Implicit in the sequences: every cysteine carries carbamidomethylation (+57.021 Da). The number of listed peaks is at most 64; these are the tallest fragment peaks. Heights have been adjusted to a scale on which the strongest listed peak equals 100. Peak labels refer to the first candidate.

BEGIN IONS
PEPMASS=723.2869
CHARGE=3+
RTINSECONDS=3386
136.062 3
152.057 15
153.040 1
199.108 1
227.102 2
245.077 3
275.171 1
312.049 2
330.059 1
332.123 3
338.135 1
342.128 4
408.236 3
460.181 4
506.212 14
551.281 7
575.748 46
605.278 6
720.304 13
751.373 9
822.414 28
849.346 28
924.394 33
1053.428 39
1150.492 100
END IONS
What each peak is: {"y2": 275.171, "y4": 551.281, "y7": 924.394, "y8": 1053.428, "y9": 1150.492, "y9(2+)": 575.748, "b4-98": 506.212, "b5-98": 605.278, "b6-98": 720.304, "b7-98": 849.346, "internal PE-28": 199.108, "internal PE": 227.102, "internal DE": 245.077, "internal PED": 342.128}
Candidates, best first:
#1 RS[+79.9663]S[+79.9663]LVDEAPEDEEFEQK (prob. 99%)
PTMs: phosphorylation on S2 and phosphorylation on S3 | Molecular formula: C84H132N22O41P2 | Share of listed intensity explained: 81% | Bonds covered: 5 of 16 | From protein: Pericentriolar material 1 protein (Pcm1, Q9R0L6) | Position in protein: 643-659 | Organism: Mus musculus | Precursor neutral mass: 2166.839 Da | Order not fixed by the main ion series: R1-A8, D11-E13, F14-E15, Q16-K17

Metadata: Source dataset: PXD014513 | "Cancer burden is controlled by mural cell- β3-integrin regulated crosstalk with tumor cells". The biological material was derived from Mus musculus. Sample details: extract: TiO2 phosphopeptide enrichment. Protease: trypsin. Note that the instrument was Q Exactive Plus.